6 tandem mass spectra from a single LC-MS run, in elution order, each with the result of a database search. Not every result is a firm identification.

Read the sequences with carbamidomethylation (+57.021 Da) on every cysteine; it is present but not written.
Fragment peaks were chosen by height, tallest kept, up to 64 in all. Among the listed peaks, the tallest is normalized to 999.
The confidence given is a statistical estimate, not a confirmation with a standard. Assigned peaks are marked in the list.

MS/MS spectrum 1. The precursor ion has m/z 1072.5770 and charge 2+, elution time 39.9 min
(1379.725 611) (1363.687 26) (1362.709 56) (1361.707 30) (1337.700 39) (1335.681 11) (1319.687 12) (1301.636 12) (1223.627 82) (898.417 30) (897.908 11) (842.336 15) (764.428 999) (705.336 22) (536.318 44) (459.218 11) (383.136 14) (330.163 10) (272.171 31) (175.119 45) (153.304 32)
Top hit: not identified

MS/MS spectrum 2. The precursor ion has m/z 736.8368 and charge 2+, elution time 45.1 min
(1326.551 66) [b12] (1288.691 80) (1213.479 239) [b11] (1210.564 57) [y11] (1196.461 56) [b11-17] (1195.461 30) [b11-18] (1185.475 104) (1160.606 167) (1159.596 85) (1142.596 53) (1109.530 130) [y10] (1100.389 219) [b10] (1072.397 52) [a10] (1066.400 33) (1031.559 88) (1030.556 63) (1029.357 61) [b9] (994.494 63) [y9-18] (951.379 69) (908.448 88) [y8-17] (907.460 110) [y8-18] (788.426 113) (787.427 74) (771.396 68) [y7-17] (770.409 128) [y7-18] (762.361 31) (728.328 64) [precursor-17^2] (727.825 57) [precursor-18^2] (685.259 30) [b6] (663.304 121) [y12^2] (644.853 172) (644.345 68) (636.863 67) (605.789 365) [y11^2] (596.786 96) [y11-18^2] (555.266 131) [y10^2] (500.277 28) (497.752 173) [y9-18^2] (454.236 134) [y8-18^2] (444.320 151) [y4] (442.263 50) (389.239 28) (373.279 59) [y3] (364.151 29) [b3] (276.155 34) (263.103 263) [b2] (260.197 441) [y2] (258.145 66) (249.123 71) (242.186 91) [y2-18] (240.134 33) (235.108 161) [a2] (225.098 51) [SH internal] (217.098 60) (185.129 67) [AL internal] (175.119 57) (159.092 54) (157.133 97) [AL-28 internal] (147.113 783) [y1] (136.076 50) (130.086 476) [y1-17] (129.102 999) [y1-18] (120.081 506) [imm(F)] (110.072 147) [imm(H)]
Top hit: FDTN[Ammonia-loss]SHNDDALLK
Assignment confidence: fair, 65%
Other possibilities: FDTNSHN[Ammonia-loss]DDALLK [speculative, 5%]

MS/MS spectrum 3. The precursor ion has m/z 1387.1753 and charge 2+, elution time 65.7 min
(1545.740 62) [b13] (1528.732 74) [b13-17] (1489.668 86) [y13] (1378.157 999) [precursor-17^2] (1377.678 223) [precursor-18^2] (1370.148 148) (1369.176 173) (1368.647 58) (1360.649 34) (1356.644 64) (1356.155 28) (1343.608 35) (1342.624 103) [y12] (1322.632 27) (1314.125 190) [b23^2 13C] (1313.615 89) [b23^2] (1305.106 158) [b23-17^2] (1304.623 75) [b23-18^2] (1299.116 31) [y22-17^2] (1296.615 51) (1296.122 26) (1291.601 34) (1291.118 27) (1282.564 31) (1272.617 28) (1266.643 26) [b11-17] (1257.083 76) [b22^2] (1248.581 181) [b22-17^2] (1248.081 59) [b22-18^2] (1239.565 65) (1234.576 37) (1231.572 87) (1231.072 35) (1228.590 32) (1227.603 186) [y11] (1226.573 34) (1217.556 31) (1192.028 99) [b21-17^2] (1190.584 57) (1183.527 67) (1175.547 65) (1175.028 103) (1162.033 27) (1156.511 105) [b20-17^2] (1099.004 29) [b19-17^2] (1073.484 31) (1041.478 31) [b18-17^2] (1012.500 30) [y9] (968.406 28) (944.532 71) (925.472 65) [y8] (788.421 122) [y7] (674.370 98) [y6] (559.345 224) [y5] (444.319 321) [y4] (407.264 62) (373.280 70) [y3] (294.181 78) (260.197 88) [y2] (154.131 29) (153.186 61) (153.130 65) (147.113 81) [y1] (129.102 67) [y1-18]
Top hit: TGQIFKQ[Deamidated]TYSKFDTNSHNDDALLK as its M+1 isotope
Assignment confidence: tentative, 45%
Other possibilities: TGQ[Deamidated]IFKQTYSKFDTNSHNDDALLK as its M+1 isotope [tentative, 45%]
Taxon: Homo sapiens

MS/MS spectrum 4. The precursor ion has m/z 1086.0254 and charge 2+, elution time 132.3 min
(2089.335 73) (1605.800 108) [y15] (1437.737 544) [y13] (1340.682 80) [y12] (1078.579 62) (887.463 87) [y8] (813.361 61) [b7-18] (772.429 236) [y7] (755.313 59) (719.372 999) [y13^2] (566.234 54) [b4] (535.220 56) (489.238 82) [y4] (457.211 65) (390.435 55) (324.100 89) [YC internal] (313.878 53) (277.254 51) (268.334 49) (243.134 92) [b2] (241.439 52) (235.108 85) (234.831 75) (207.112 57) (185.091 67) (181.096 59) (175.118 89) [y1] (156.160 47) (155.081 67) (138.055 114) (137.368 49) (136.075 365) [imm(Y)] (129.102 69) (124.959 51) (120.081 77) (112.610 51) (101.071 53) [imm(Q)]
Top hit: EIYCPAPPQIDN[Deamidated]GIIQGER
Assignment confidence: good, 90%
Modifications: deamidation on N12
Elemental formula: C94H147N25O32S
Taxon: Homo sapiens
Order not shown by the fragments: E1-I2, Y3-C4, P5-A6, P8-D11, G13-I15, Q16-E18

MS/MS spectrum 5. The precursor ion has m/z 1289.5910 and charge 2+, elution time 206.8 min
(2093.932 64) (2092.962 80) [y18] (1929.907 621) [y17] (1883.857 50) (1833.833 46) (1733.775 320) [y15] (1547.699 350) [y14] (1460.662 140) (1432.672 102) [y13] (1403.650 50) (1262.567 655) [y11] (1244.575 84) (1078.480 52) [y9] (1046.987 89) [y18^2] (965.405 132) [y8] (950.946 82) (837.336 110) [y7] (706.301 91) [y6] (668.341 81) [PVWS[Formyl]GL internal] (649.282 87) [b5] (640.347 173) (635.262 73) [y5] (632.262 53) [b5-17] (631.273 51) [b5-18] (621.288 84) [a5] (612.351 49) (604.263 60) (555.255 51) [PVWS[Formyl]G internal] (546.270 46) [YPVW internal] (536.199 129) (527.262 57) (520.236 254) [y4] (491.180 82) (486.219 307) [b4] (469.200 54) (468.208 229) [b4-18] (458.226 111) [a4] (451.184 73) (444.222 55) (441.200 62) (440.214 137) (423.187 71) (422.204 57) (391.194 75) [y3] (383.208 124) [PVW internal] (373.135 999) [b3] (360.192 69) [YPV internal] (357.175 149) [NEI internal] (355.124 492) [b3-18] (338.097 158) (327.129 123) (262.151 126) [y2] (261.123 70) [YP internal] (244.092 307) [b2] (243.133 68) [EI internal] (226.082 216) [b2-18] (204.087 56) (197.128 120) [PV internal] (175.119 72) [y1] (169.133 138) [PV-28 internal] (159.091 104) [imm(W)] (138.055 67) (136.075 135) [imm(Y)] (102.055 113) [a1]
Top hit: ENEIYPVWS[Formyl]GLPSLQMADEESR
Assignment confidence: tentative, 55%

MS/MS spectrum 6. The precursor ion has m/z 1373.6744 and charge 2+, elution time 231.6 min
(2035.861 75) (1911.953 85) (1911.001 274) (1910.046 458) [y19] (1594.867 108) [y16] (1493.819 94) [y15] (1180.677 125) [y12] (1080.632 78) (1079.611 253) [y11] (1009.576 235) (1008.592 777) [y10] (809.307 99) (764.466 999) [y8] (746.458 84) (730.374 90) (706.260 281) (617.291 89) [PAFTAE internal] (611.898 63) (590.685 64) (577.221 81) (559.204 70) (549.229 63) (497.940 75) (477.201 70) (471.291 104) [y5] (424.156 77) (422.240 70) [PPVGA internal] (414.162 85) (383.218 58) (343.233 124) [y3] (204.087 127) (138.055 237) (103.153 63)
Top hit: N[Deamidated]GGPAYEM[Oxidation]PAFTAELTAPFPPVGAPVK
Assignment confidence: good, 85%
Modifications: deamidation on N1 and oxidation on M8
Elemental formula: C127H188N28O38S
Taxon: Homo sapiens
Order not shown by the fragments: N1-M8, P9-F11, A13-L15, P18-F19, P20-V22, G23-A24, P25-K27

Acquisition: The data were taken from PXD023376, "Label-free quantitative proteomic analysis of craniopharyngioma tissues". Taxon: Homo sapiens. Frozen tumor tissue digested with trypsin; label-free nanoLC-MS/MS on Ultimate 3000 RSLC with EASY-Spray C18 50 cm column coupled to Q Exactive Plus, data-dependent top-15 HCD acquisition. The sample: material: tumor tissue; clinical group: adamantinomatous craniopharyngioma. Proteins were cut into peptides with trypsin. Acquired on Q Exactive Plus with HCD.